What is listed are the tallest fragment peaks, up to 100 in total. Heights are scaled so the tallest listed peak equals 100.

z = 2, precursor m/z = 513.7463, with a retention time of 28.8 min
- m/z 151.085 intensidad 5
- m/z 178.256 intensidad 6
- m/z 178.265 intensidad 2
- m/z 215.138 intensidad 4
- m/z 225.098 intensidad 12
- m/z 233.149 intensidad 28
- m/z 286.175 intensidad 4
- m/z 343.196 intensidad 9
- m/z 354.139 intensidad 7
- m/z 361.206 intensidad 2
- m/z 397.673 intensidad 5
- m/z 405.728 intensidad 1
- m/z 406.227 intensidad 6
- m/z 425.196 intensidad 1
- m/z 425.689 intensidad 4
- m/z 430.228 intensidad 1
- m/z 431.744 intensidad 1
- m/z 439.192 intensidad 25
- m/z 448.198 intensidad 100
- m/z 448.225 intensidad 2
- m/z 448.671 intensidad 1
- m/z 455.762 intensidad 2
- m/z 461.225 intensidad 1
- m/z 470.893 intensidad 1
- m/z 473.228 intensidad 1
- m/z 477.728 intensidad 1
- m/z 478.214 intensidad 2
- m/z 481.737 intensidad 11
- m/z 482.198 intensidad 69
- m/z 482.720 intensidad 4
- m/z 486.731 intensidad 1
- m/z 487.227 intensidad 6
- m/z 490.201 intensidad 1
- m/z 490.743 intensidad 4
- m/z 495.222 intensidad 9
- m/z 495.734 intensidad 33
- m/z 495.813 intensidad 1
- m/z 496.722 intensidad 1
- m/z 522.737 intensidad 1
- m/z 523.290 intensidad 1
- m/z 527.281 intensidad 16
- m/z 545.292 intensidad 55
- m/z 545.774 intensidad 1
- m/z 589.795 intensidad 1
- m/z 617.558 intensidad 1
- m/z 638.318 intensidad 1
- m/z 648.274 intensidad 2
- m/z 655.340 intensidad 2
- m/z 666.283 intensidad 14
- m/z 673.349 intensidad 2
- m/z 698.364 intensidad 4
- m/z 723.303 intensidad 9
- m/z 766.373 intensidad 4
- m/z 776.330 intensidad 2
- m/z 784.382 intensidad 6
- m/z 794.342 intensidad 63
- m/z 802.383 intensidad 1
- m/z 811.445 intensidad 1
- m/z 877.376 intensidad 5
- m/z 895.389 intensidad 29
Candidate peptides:
  SHEQPSGATL: 0.99
Elemental formula: C42H67N13O17
Error: +0.3 ppm
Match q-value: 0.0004
Protein match: Protein MTSS 2 (MTSS2, Q765P7)
Location: 383-392
Residues the ladder does not order: S1-H2, P5-S6
Peak labels: 233.15 is y2; 361.21 is y4; 545.29 is y6; 673.35 is y7; 225.10 is b2; 354.14 is b3; 482.20 is b4; 666.28 is b6; 723.30 is b7; 794.34 is b8; 397.67 is b8^2; 895.39 is b9; 448.20 is b9^2; 215.14 is y2-H2O; 286.18 is y3-H2O; 343.20 is y4-H2O; 430.23 is y5-H2O; 527.28 is y6-H2O; 655.34 is y7-H2O; 784.38 is y8-H2O; 461.23 is y9-H2O^2; 648.27 is b6-H2O; 776.33 is b8-H2O; 877.38 is b9-H2O; 439.19 is b9-H2O^2

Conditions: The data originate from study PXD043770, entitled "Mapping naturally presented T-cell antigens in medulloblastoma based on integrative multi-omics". The sample analysed here came from Homo sapiens. The sample: material: brain tumor tissue; clinical group: medulloblastoma; extract: HLA class I immunoprecipitation (W6/32). No protease digestion was performed before the peptides were measured. The fragmentation method was CID, and the measurements were made on Orbitrap Fusion Lumos.